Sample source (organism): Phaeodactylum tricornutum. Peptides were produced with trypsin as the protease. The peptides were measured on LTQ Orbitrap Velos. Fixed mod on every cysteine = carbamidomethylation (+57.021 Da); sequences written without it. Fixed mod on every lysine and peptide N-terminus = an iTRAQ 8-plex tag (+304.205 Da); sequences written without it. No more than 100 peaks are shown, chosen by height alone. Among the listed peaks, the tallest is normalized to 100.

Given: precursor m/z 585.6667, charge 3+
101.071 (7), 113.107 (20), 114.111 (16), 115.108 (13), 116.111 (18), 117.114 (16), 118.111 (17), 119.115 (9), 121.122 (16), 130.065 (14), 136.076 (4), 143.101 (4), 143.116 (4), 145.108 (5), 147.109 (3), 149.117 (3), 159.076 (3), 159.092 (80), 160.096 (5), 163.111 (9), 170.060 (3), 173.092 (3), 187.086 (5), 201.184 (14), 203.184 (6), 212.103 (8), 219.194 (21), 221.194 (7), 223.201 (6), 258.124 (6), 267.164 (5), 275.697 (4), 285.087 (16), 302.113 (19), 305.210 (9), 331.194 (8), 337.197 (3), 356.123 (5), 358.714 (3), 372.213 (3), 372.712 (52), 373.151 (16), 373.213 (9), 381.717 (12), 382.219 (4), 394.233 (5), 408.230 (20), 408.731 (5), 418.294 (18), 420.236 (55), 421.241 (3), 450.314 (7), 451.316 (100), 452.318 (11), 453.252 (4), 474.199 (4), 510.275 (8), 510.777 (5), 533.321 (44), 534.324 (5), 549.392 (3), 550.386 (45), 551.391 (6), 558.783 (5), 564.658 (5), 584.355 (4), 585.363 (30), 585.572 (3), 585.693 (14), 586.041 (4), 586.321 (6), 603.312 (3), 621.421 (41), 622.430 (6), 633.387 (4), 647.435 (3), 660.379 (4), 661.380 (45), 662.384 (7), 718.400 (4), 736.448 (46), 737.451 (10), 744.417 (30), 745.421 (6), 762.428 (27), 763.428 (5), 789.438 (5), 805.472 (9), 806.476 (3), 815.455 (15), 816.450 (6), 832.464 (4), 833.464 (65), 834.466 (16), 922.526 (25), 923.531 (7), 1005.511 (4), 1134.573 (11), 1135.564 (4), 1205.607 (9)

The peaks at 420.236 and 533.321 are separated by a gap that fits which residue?
A gap of 113.085 fits leucine or isoleucine (L/I), residue mass 113.084.

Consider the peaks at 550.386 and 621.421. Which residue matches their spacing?
The match is alanine (A): gap 71.035, residue mass 71.037.

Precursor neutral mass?
1753.978 Da, calculated as (m/z − 1.00728) × 3.

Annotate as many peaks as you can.
451.316: y1
550.386: y2
275.697: y2^2
621.421: y3
736.448: y4
922.526: y5
408.230: y8^3
420.236: b1
533.321: b2
661.380: b3
762.428: b4
833.464: b5
1134.573: b7
1205.607: b8
453.252: y5-17^2
744.417: b4-18
815.455: b5-18
633.387: a3
805.472: a5
173.092: int TA
258.124: int AW
302.113: int WD
373.151: int AWD
474.199: int TAWD
101.071: Imm-Q
159.092: Imm-W
305.210: tag ion
113.107: reporter ion
114.111: reporter ion
115.108: reporter ion
116.111: reporter ion
117.114: reporter ion
118.111: reporter ion
119.115: reporter ion
121.122: reporter ion
160.096: Imm-W iso1
421.241: b1 iso1
452.318: y1 iso1
534.324: b2 iso1
551.391: y2 iso1
622.430: y3 iso1
662.384: b3 iso1
737.451: y4 iso1
745.421: b4-18 iso1
763.428: b4 iso1
806.476: a5 iso1
834.466: b5 iso1
923.531: y5 iso1

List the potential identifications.
DIQTAWDAVK 0.99